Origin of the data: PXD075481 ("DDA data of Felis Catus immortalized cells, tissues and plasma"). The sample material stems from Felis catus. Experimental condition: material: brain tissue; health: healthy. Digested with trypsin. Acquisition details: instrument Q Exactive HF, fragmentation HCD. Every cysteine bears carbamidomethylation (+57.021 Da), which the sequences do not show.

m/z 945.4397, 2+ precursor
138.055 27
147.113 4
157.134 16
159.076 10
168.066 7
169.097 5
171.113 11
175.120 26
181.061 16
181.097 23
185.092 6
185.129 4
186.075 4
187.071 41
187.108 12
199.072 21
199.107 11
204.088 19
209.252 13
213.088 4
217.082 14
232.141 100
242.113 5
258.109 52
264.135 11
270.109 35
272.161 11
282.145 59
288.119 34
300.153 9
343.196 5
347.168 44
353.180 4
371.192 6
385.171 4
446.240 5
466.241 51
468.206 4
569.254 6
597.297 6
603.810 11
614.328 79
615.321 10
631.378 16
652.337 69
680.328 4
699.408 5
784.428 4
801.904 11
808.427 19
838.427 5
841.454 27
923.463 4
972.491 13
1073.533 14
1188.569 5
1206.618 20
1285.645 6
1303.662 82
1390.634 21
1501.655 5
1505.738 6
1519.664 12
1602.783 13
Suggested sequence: GEAIESDDTMGGIPAVN(+0.98)GR, 99%
Mods: deamidation on N17; Formula: C76H124N22O32S; Theoretical neutral mass: 1888.8473 Da; Precursor error: +9.3 ppm; Backbone bonds with an ion: 14 of 18; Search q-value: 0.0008; Source protein: PIPK domain-containing protein (PIP5K1C, A0ABI8AS82); Residues the ladder does not order: G1-E2, S6-D7, G12-I13, P14-A15
Interpreted peaks:
175.12 y1 +R
232.14 y2 +G
347.17 y3 +N(+0.98)
446.24 y4 +V
614.33 y6 +PA
784.43 y8 +GI
841.45 y9 +G
972.49 y10 +M
1073.53 y11 +T
1188.57 y12 +D
1390.63 y14 +SD
1519.66 y15 +E
187.07 b2 +GE
258.11 b3 +A
371.19 b4 +I
597.30 y6-NH3
1501.66 y15-H2O
353.18 b4-H2O
569.25 b6-H2O
159.08 a2
343.20 a4